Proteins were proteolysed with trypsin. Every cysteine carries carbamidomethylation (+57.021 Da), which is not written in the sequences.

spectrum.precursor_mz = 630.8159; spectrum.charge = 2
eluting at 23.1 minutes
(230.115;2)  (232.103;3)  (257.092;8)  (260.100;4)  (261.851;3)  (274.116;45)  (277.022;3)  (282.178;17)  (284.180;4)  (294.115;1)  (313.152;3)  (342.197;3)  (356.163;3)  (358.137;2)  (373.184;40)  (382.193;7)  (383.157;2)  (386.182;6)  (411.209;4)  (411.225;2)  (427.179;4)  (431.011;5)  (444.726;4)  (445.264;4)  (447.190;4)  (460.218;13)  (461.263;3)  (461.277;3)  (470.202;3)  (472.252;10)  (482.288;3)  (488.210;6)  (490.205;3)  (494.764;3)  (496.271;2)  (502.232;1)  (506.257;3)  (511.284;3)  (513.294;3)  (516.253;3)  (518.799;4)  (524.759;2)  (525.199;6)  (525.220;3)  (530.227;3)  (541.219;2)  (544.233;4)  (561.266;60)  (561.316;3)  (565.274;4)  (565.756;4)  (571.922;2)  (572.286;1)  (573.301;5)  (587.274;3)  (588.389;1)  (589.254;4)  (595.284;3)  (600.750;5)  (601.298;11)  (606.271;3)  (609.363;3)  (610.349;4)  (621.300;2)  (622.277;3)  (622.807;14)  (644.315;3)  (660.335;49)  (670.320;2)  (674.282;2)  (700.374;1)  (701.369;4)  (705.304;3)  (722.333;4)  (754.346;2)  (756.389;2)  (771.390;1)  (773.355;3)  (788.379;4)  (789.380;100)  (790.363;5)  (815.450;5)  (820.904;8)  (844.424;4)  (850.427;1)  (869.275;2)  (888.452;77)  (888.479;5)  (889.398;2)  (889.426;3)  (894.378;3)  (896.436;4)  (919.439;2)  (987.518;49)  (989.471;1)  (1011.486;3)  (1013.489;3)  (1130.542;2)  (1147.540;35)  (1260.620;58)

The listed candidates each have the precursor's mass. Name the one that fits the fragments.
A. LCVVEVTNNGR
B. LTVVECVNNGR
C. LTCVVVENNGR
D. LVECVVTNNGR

A
b and y ions matched in the spectrum: 12 for A, 2 for B, 3 for C and 9 for D.

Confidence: near certain, 99%
Marked peaks: y4 at 460.218 | y5 at 561.266 | y6 at 660.335 | y7 at 789.380 | y8 at 888.452 | y8++ at 444.726 | y9 at 987.518 | y10 at 1147.540 | b2 at 274.116 | b3 at 373.184 | b4 at 472.252 | b5 at 601.298 | b6 at 700.374 | y5-NH3 at 544.233 | y7-H2O++ at 386.182 | y10-NH3 at 1130.542 | y10-H2O++ at 565.274 | y10-NH3++ at 565.756 | b9-H2O at 1011.486 | a5 at 573.301 | precursor at 1260.620 | int(CVVE) at 488.210